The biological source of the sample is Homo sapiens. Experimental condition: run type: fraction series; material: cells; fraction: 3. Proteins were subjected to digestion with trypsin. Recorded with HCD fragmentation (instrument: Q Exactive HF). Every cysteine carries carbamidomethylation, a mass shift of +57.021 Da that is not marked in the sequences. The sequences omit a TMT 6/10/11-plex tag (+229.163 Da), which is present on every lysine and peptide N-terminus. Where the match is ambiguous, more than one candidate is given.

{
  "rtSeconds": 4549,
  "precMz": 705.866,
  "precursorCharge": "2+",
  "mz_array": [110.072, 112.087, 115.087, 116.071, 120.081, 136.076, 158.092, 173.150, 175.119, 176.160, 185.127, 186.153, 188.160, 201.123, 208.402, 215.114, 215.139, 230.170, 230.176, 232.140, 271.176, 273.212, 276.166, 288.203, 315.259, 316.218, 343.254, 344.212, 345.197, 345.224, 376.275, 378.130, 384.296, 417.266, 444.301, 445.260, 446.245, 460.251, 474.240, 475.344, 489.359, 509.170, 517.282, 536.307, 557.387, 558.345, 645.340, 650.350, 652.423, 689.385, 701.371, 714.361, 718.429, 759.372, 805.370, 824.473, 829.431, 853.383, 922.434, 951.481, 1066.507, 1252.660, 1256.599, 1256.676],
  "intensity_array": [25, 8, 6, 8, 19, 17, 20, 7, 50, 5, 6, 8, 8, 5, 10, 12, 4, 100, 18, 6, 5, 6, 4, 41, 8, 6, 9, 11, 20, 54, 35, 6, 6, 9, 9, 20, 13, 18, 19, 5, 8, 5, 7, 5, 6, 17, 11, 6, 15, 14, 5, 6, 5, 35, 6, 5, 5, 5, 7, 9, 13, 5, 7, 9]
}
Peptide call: NTIMFDDIGR [very high]
Modifications: only the fixed ones; Formula: C58[13C]4H100N15[15N]O19S; Theoretical neutral mass: 1409.7176 Da; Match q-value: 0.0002
Fragment assignments: 112.087 (immonium R-NH3), 120.081 (immonium F), 158.092 (y1-NH3), 175.119 (y1), 215.114 (y2-NH3), 230.170 (tag ion), 232.140 (y2), 316.218 (a1), 344.212 (b1), 345.224 (y3), 378.130 (int. FDD), 417.266 (a2), 445.260 (b2), 460.251 (y4), 509.170 (int. MFDD), 558.345 (b3), 689.385 (b4), 853.383 (y7), 951.481 (b6), 1066.507 (b7)